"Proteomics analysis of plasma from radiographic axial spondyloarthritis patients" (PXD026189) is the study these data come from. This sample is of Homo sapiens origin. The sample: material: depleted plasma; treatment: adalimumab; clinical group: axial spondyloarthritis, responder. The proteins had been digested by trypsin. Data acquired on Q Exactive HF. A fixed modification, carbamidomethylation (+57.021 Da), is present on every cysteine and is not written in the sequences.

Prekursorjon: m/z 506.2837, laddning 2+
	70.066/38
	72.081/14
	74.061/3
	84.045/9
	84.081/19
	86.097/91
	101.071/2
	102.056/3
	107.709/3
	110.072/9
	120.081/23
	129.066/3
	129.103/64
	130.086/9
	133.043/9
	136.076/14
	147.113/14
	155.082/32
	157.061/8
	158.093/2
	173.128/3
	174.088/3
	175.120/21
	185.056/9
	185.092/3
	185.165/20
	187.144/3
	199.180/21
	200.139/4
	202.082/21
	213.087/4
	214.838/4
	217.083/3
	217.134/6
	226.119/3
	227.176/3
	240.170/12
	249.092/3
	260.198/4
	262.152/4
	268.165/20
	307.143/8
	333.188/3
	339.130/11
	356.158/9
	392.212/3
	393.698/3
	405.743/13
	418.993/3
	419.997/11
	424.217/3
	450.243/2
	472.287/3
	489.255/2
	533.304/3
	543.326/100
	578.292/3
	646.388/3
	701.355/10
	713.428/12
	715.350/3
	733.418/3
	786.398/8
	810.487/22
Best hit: SNPGIPIGTR [very high, 99%]
Elemental formula: C43H74N14O14; Calculated mass: 1010.5509 Da; Mass error: +1.9 ppm; Cleavages seen: 6 of 9; From protein: Complement factor B (CFB, P00751); Position in protein: 166-175; Species: Homo sapiens; Observed mass: 1010.553 Da; Cleavage: one end was not made by the enzyme; Order not shown by the fragments: S1-N2, P6-I7, G8-T9
Assignments: 175.12 -> y1+, 333.19 -> y3+, 543.33 -> y5+, 713.43 -> y7+, 810.49 -> y8+, 405.74 -> y8++, 202.08 -> b2+, 356.16 -> b4+, 158.09 -> y1-NH3+, 185.06 -> b2-NH3+, 339.13 -> b4-NH3+, 174.09 -> a2+, 155.08 -> PG internal, 268.17 -> PGI internal, 70.07 -> imm. P, 74.06 -> imm. T, 86.10 -> imm. L/I